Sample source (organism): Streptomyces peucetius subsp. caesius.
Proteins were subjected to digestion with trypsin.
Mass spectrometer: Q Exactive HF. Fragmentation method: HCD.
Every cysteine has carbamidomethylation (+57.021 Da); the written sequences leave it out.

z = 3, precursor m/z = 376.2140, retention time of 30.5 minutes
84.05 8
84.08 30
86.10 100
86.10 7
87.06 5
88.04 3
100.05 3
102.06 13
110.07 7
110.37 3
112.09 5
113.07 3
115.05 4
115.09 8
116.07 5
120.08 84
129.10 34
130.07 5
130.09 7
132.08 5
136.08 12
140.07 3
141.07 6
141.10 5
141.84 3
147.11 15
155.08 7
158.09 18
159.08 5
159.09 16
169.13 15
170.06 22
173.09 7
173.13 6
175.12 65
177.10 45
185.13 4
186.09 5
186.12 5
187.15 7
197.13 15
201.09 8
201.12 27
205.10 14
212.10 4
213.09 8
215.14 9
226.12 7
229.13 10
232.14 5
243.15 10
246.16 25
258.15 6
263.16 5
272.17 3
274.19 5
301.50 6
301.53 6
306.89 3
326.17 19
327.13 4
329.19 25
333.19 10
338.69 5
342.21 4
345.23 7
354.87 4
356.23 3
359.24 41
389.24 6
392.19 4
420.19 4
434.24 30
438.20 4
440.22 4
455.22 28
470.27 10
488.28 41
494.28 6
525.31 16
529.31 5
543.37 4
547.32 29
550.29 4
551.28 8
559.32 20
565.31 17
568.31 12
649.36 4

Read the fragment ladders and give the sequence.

Taking the precursor at m/z 376.2140 with its charge of 3+, we get a neutral mass of 1125.620 Da.

Take water plus a proton (19.018) as the start and read the y series from the C-terminus:
y1 175.12: +156.10 = R
y2 246.16: +71.04 = A
y3 359.24: +113.08 = L/I
y4 488.28: +129.04 = E
y5 559.32: +71.04 = A
MH+ minus the last y ion: 567.31 = a gap (residues unknown)

The b ions, taken from the N-terminus, build up from a proton (1.007):
b2 243.15: +242.14 = a gap that may be E + L/I, or K + N (this step gives no order)
b4 455.22: +212.07 = a gap that may be D + P (this step gives no order)
b5 568.31: +113.09 = L/I

Together the steps give {242.14}{212.07}LAELAR, with each open stretch written as its mass. L stands for leucine or isoleucine, which have the same mass.

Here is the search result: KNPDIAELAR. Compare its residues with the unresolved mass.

Gap 242.14 -> KN (242.138)
Gap 212.07 -> PD (212.080)
Calculated mass 1125.614 Da; observed 1125.620 Da.

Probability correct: 99%
Matched peaks: 84.05 = immonium E-H2O; 84.08 = immonium K-NH3; 86.10 = immonium L/I; 87.06 = immonium N; 88.04 = immonium D; 102.06 = immonium E; 112.09 = immonium R-NH3; 113.07 = b(2)-H2O++; 158.09 = y(1)-NH3; 175.12 = y(1); 226.12 = b(2)-NH3; 229.13 = y(2)-NH3; 243.15 = b(2); 246.16 = y(2); 326.17 = int. PDI; 327.13 = int. NPD; 342.21 = y(3)-NH3; 359.24 = y(3); 434.24 = y(8)-NH3++; 438.20 = b(4)-NH3; 440.22 = int. NPDI; 455.22 = b(4); 470.27 = y(4)-H2O; 488.28 = y(4); 550.29 = b(5)-H2O; 551.28 = b(5)-NH3; 559.32 = y(5); 568.31 = b(5)